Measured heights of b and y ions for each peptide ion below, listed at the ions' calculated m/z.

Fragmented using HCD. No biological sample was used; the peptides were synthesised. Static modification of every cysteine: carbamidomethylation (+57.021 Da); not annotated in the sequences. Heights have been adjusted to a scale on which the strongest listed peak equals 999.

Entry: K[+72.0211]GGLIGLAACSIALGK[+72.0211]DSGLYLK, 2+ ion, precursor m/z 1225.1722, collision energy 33
147.11(707) = y1,
258.14(729) = b2,
260.20(886) = y2,
315.17(999) = b3,
428.25(252) = b4,
541.33(474) = b5,
598.36(349) = b6,
727.91(811) = b15(2+),
995.54(275) = y8,
1236.68(539) = y11

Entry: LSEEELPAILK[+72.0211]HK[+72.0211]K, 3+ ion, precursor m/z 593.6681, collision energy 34
147.11(61) = y1,
201.12(159) = b2,
330.17(25) = b3,
347.23(80) = y2,
399.25(26) = y5(2+),
455.79(31) = y6(2+),
459.21(15) = b4,
484.29(165) = y3,
491.31(18) = y7(2+),
539.83(582) = y8(2+),
588.25(45) = b5,
596.38(131) = y9(2+),
660.90(44) = y10(2+),
684.40(168) = y4,
701.34(17) = b6,
725.42(87) = y11(2+),
789.94(34) = y12(2+),
797.49(213) = y5,
833.46(55) = y13(2+),
869.43(20) = b8,
910.57(136) = y6,
981.61(110) = y7,
1078.66(999) = y8,
1191.75(60) = y9,
1320.79(22) = y10

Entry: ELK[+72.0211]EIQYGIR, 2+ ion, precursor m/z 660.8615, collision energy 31
175.12(754) = y1,
243.13(76) = b2,
288.20(101) = y2,
345.22(303) = y3,
375.22(5) = y6(2+),
407.22(39) = b6(2+),
443.25(313) = b3,
508.29(366) = y4,
517.26(22) = b8(2+),
539.80(63) = y8(2+),
572.29(114) = b4,
596.34(20) = y9(2+),
636.35(569) = y5,
685.38(15) = b5,
749.43(688) = y6,
878.47(999) = y7,
1078.59(360) = y8

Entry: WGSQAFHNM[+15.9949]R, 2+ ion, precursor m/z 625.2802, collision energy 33
175.12(815) = y1,
244.11(795) = b2,
322.15(184) = y2,
331.14(536) = b3,
436.20(991) = y3,
460.21(303) = y7(2+),
503.73(525) = y8(2+),
530.24(207) = b5,
532.24(724) = y9(2+),
573.26(974) = y4,
720.32(993) = y5,
791.36(999) = y6,
814.36(227) = b7,
1006.45(491) = y8,
1063.47(536) = y9